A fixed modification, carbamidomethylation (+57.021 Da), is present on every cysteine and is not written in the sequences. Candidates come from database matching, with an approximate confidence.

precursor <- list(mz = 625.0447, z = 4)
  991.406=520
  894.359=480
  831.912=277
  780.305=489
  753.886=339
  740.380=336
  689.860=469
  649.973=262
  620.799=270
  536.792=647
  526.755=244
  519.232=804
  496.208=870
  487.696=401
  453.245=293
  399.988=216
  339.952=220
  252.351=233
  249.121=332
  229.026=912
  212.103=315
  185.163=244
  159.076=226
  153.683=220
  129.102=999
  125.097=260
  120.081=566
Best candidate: KGPSRASSVTTFTGEPNTCPRCS
ID confidence: 60%
Close rivals: nothing close
Measured neutral mass: 2496.150 Da
Explained peaks: 496.21 y8^2 | 519.23 y4 | 536.79 b11^2 | 120.08 imm. F | 991.41 y8 | 780.31 y6 | 894.36 y7 | 487.70 y8-NH3^2 | 753.89 b15^2 | 212.10 int. PN | 620.80 parent-NH3^4 | 159.08 int. AS

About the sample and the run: Species of origin: Homo sapiens. Recorded for this sample: material: frontal cortex; clinical group: Alzheimer's disease. The proteins had been digested by Lys-N. Recorded with HCD fragmentation (instrument: Orbitrap Eclipse).